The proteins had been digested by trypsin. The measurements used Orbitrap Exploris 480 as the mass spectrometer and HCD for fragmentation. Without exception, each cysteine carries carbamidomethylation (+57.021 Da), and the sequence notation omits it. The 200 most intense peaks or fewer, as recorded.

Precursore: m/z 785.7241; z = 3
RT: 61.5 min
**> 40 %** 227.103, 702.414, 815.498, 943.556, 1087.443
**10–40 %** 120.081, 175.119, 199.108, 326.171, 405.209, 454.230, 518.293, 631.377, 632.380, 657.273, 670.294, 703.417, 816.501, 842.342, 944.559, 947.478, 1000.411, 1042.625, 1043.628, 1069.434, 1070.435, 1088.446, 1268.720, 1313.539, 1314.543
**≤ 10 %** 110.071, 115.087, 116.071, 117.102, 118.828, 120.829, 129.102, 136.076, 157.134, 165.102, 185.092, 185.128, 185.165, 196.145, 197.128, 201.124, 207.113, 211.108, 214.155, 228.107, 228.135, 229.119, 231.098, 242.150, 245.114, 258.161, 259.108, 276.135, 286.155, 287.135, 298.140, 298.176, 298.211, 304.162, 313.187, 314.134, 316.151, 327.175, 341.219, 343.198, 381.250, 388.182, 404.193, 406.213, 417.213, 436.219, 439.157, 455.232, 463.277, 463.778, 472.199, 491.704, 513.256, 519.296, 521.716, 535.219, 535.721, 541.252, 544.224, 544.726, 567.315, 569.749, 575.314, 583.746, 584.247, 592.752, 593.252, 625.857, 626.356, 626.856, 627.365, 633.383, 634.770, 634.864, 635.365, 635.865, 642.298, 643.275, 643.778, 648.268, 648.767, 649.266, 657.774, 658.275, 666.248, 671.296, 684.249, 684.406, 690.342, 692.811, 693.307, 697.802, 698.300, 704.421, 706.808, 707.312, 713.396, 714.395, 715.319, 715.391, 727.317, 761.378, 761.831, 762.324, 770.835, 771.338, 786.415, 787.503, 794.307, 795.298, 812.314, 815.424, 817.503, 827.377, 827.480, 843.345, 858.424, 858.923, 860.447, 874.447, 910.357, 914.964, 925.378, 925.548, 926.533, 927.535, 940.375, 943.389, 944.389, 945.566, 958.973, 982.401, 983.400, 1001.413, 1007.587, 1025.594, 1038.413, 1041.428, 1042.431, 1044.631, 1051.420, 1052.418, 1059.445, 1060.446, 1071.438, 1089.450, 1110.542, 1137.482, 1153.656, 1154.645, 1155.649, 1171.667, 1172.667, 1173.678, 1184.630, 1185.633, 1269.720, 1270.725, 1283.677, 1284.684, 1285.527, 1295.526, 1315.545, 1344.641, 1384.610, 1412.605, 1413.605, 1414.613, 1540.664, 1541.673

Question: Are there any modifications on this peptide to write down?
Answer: The answer is no.

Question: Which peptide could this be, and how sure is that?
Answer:
1. FQQHEGDTGSPEVQIALLTER - 99%

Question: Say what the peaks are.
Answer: 110.07 Imm-H | 120.08 Imm-F | 157.13 int. IA-CO | 175.12 y1 | 185.09 int. SP | 185.13 int. IA | 199.11 int. PE-CO | 201.12 int. EV-CO | 211.11 int. EV-H2O | 214.16 int. QI-CO | 227.10 int. PE | 228.11 int. PE isotope | 228.14 int. VQ | 229.12 int. EV | 231.10 int. TE | 242.15 int. QI | 259.11 b2-NH3 | 276.14 b2 | 287.14 y2-NH3 | 298.21 int. IAL | 304.16 y2 | 313.19 int. QIA | 314.13 int. SPE | 326.17 int. PEV | 327.18 int. PEV isotope | 341.22 int. VQI | 343.20 y6-NH3²⁺ | 388.18 y3-NH3 | 404.19 b3 | 405.21 y3 | 406.21 y3 isotope | 439.16 int. HEGD | 454.23 int. PEVQ | 455.23 int. PEVQ isotope | 463.28 y8-H2O²⁺ | 463.78 y8-H2O²⁺ isotope | 472.20 b8²⁺ | 491.70 b9-H2O²⁺ | 513.26 a4 | 518.29 y4 | 519.30 y4 isotope | 535.22 b10-H2O²⁺ | 535.72 b10-H2O²⁺ isotope | 541.25 b4 | 544.22 b10²⁺ | 544.73 b10²⁺ isotope | 567.32 int. PEVQI | 583.75 b11-H2O²⁺ | 584.25 b11-H2O²⁺ isotope | 592.75 b11²⁺ | 593.25 b11²⁺ isotope | 625.86 y11-H2O²⁺ | 626.36 y11-NH3²⁺ | 626.86 y11-NH3²⁺ isotope | 631.38 y5 | 632.38 y5 isotope | 633.38 y5 2nd isotope | 634.86 y11²⁺ | 635.37 y11²⁺ isotope | 635.87 y11²⁺ 2nd isotope | 642.30 a5 | 648.27 b12-H2O²⁺ | 648.77 b12-H2O²⁺ isotope | 649.27 b12-H2O²⁺ 2nd isotope | 657.27 b12²⁺ | 657.77 b12²⁺ isotope | 658.28 b12²⁺ 2nd isotope | 670.29 b5 | 671.30 b5 isotope | 684.41 y6-H2O | 697.80 b13-H2O²⁺ | 698.30 b13-H2O²⁺ isotope | 702.41 y6 | 703.42 y6 isotope | 704.42 y6 2nd isotope | 706.81 b13²⁺ | 707.31 b13²⁺ isotope | 727.32 b6 | 761.83 b14-H2O²⁺ | 770.84 b14²⁺ | 771.34 b14²⁺ isotope | 815.50 y7 | 816.50 y7 isotope | 817.50 y7 2nd isotope | 827.38 b15²⁺ | 842.34 b7 | 843.35 b7 isotope | 925.38 b8-H2O | 925.55 y8-H2O | 926.53 y8-NH3 | 927.54 y8-NH3 isotope | 943.39 b8 | 943.56 y8 | 944.39 b8 isotope | 944.56 y8 isotope | 945.57 y8 2nd isotope | 982.40 b9-H2O | 983.40 b9-H2O isotope | 1000.41 b9 | 1001.41 b9 isotope | 1025.59 y9-NH3 | 1042.63 y9 | 1043.63 y9 isotope | 1044.63 y9 2nd isotope | 1059.45 a10 | 1060.45 a10 isotope | 1069.43 b10-H2O | 1070.44 b10-H2O isotope | 1071.44 b10-H2O 2nd isotope | 1087.44 b10 | 1088.45 b10 isotope | 1089.45 b10 2nd isotope | 1153.66 y10-H2O | 1154.65 y10-NH3 | 1155.65 y10-NH3 isotope | 1171.67 y10 | 1172.67 y10 isotope | 1173.68 y10 2nd isotope | 1268.72 y11 | 1269.72 y11 isotope | 1270.73 y11 2nd isotope | 1295.53 b12-H2O | 1313.54 b12 | 1314.54 b12 isotope | 1315.55 b12 2nd isotope | 1384.61 a13 | 1412.61 b13 | 1413.61 b13 isotope | 1414.61 b13 2nd isotope | 1540.66 b14 | 1541.67 b14 isotope

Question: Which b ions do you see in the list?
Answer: b2, b3, b4, b5, b6, b7, b8, b9, b10, b11, b12, b13, b14 and b15.